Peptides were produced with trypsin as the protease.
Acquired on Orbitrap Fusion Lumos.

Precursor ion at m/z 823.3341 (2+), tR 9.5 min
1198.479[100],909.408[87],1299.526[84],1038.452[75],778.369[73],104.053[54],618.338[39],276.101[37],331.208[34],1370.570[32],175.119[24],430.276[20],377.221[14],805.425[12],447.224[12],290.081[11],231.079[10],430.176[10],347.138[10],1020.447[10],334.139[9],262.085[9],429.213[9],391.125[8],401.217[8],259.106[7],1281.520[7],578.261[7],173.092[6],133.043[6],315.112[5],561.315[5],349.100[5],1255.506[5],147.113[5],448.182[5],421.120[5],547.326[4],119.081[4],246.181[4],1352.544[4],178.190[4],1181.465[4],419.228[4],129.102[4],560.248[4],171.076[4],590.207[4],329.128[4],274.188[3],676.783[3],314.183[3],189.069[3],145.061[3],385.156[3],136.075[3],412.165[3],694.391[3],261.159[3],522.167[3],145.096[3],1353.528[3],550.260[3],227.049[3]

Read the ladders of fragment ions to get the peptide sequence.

Charge 2+ and m/z 823.3341 put the neutral mass of the precursor at 1644.654 Da.

In the y series, reading runs from the C-terminus and begins at water plus a proton (19.018):
y1 175.119: +156.101 = R
y2 274.188: +99.069 = V
y3 331.208: +57.020 = G
y4 430.276: +99.068 = V
y5 561.315: +131.039 = M
y6 618.338: +57.023 = G
y7 778.369: +160.031 = C(+57.02)
y8 909.408: +131.039 = M
y9 1038.452: +129.044 = E
y10 1198.479: +160.027 = C(+57.02)
y11 1299.526: +101.047 = T
y12 1370.570: +71.044 = A
Difference between MH+ and the last y ion: 275.09 = a gap that fits M(+15.99) + Q (order open)

Stepping through the b ions from the N-terminus, beginning from a proton (1.007):
b2 145.061: +144.054 = a gap that fits G + S (order open)
b3 276.101: +131.040 = M
b4 347.138: +71.037 = A
b5 448.182: +101.044 = T

These singly charged ions give only part of the sequence: (144.054 Da)MATC(cam)EMC(cam)GMVGVR.

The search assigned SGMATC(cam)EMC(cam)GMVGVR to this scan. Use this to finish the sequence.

144.054 = SG (calculated 144.053)
Total: 1644.655 Da calculated, 1644.654 Da from the precursor.

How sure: 0.99
Ion assignments: 104.053 -> immonium M, 133.043 -> immonium C(cam), 145.061 -> b2, 145.096 -> internal AT-CO, 173.092 -> internal AT, 175.119 -> y1, 189.069 -> internal GM, 262.085 -> internal TC(cam), 274.188 -> y2, 276.101 -> b3, 290.081 -> internal C(cam)E, 314.183 -> y3-NH3, 329.128 -> b4-H2O, 331.208 -> y3, 347.138 -> b4, 349.100 -> internal MC(cam)G, 391.125 -> internal TC(cam)E, 421.120 -> internal C(cam)EM, 430.176 -> b5-H2O, 430.276 -> y4, 448.182 -> b5, 522.167 -> internal TC(cam)EM, 561.315 -> y5, 590.207 -> b6-H2O, 618.338 -> y6, 676.783 -> y12-H2O++, 778.369 -> y7, 909.408 -> y8, 1020.447 -> y9-H2O, 1038.452 -> y9, 1181.465 -> y10-NH3, 1198.479 -> y10, 1281.520 -> y11-H2O, 1299.526 -> y11, 1352.544 -> y12-H2O, 1353.528 -> y12-NH3, 1370.570 -> y12